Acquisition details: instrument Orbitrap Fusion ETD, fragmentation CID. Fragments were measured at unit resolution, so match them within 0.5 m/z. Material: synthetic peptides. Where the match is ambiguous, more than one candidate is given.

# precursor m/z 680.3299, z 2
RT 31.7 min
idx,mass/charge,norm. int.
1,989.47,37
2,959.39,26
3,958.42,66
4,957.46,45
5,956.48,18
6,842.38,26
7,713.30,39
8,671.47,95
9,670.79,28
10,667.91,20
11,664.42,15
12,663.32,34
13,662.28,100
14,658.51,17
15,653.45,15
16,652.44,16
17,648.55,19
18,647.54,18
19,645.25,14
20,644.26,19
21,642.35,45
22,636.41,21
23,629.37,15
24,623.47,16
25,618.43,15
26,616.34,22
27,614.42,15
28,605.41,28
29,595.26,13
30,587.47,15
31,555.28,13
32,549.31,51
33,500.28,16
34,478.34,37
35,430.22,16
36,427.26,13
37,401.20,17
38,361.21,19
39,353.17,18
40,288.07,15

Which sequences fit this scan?
EQIFEASQAHLS
Certainty: confident, 99%
Other possibilities: none found

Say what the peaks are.
671.47 prec-H2O 2+, 642.35 y6, 713.30 y7, 989.47 y9, 842.38 y8, 353.17 b3-H2O, 500.28 b4-H2O, 629.37 b5-H2O, 427.26 y4, 555.28 y5